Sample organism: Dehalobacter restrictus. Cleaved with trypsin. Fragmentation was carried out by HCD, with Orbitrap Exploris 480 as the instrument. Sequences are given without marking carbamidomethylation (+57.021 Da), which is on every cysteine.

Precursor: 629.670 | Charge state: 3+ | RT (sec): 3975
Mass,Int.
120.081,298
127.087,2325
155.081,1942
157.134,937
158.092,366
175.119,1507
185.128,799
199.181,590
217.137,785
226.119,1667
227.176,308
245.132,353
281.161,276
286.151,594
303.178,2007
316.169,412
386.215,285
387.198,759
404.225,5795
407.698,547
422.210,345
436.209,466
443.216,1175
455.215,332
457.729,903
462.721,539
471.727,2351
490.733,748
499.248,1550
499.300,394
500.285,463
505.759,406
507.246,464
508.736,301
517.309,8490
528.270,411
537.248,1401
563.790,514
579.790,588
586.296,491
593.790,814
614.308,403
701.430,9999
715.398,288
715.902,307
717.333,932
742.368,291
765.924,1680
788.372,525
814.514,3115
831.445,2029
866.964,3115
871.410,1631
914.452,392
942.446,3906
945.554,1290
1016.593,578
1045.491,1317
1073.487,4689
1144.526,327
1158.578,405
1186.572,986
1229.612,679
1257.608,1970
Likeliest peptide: GPAMSR(+14.02)QEAMLAILTGAR
Conf.: 80%
Alternatives: n/a
Annotated peaks: 127.09 a2; 155.08 b2; 157.13 int LA-28; 158.09 y1-17; 175.12 y1; 185.13 int LA; 199.18 int IL-28; 217.14 int ML-28; 226.12 b3; 227.18 int IL; 245.13 int ML; 286.15 y3-17; 303.18 y3; 316.17 int AML; 386.22 y4-18; 387.20 y4-17; 404.23 y4; 436.21 b8^2; 462.72 b9-18^2; 471.73 b9^2; 499.30 y5-18; 500.29 y5-17; 517.31 y5; 537.25 b10^2; 593.79 b11^2; 614.31 b6; 701.43 y7; 742.37 b7; 765.92 y14^2; 814.51 y8; 831.45 y15^2; 866.96 y16^2; 871.41 b8; 914.45 a9; 942.45 b9; 945.55 y9; 1016.59 y10; 1045.49 a10; 1073.49 b10; 1158.58 a11; 1186.57 b11; 1229.61 a12; 1257.61 b12